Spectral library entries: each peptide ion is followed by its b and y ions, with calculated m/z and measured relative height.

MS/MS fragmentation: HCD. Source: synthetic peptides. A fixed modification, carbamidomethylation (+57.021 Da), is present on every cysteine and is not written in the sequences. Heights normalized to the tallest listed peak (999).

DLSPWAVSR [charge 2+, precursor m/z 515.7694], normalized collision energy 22
```
[229.118,320] b2
[262.151,50] y2
[309.672,20] y5²⁺
[316.150,320] b3
[358.198,999] y6²⁺
[361.219,40] y3
[401.714,559] y7²⁺
[432.257,70] y4
[618.336,50] y5
[670.320,10] b6
[715.389,619] y6
[769.388,20] b7
[802.421,350] y7
```

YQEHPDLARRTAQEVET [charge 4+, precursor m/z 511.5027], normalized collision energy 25
```
[120.066,371] y1
[249.108,10] y2
[292.129,93] b2
[421.172,21] b3
[495.927,10] y13³⁺
[545.286,21] y9²⁺
[558.231,31] b4
[565.945,206] b14³⁺
[584.627,41] y15³⁺
[598.968,443] b15³⁺
[627.313,31] y16³⁺
[641.982,999] b16³⁺
[743.386,21] y13²⁺
[770.310,21] b6
[848.414,31] b14²⁺
```

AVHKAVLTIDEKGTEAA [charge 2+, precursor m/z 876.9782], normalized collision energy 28
```
[308.172,999] b3
[436.267,699] b4
[507.304,619] b5
[576.299,210] y6
[606.372,829] b6
[653.380,90] b12²⁺
[681.891,120] b13²⁺
[705.341,400] y7
[719.456,589] b7
[723.396,190] y14²⁺
[732.414,220] b14²⁺
[791.925,829] y15²⁺
[796.936,799] b15²⁺
[820.368,230] y8
[820.504,210] b8
[832.454,839] b16²⁺
[841.460,90] y16²⁺
[933.452,220] y9
[933.588,200] b9
[1034.500,519] y10
[1048.615,300] b10
[1147.584,609] y11
[1246.652,400] y12
[1317.690,589] y13
[1445.785,320] y14
```

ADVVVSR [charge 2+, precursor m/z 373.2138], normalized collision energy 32
```
[175.119,260] y1
[187.071,200] b2
[230.648,20] y4²⁺
[262.151,150] y2
[286.140,120] b3
[361.219,719] y3
[460.288,999] y4
[559.356,470] y5
[674.383,160] y6
```

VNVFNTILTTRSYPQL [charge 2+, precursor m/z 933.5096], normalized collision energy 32
```
[214.119,829] b2
[313.187,539] b3
[357.213,280] y3
[460.255,60] b4
[574.298,60] b5
[675.346,100] b6
[763.410,230] y6
[788.430,70] b7
[864.457,340] y7
[965.505,639] y8
[1078.589,999] y9
[1191.673,420] y10
[1292.721,280] y11
[1406.764,240] y12
[1509.806,80] b13
[1553.832,220] y13
```

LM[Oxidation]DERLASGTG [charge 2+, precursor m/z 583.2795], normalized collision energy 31
```
[177.087,450] y2
[234.108,110] y3
[261.127,210] b2
[321.140,90] y4
[331.152,40] b5²⁺
[376.154,90] b3
[387.694,70] b6²⁺
[392.178,40] y5
[423.213,120] b7²⁺
[453.220,20] y9²⁺
[466.729,140] b8²⁺
[495.240,140] b9²⁺
[505.196,10] b4
[505.262,30] y6
[526.737,30] y10²⁺
[545.763,100] b10²⁺
[661.297,70] b5
[661.363,50] y7
[774.381,130] b6
[790.405,190] y8
[845.419,500] b7
[905.432,999] y9
[932.451,260] b8
[989.472,450] b9
[1052.468,210] y10
```